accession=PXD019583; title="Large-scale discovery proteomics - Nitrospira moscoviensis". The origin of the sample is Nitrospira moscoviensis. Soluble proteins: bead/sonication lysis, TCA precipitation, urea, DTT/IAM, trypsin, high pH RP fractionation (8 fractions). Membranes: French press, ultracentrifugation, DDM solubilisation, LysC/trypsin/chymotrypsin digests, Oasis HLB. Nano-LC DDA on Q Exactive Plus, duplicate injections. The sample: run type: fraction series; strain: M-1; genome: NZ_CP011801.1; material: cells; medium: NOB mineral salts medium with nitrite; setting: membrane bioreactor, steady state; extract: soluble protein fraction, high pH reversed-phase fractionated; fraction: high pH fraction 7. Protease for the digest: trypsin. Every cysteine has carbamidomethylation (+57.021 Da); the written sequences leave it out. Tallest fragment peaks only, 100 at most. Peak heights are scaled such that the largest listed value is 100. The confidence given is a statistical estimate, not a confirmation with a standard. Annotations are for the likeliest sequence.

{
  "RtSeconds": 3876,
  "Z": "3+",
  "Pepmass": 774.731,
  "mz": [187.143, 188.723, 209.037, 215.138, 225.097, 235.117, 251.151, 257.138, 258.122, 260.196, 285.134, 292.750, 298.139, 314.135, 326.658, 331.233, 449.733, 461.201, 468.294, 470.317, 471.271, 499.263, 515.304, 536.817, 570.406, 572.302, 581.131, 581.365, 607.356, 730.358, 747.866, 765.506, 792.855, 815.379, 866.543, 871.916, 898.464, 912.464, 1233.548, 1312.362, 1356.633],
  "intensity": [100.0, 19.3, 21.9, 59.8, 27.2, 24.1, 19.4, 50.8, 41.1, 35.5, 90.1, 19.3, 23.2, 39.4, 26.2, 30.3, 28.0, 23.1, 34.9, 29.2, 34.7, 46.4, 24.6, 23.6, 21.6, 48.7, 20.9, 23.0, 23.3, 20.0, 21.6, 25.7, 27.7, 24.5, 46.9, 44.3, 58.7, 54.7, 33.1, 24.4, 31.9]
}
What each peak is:
260.196 y2 +LK
331.233 y3 +A
468.294 y4 +H
866.543 y8
912.464 y17^2
215.138 b2 +TI
499.263 b4 +FH
536.817 y10-H2O^2
187.143 a2
471.271 a4
314.135 PTD internal
461.201 PTDF internal
Peptide matches:
1. TIFHPTDFSADSHTALIHALK (confidence 0.90)
Formula: C106H160N28O31 | Calculated mass: 2321.1804 Da | Explained intensity: 37% | Taxon: Nitrospira moscoviensis | Order taken from the database: T1-I2, F3-H4, P5-H13, T14-I17, L20-K21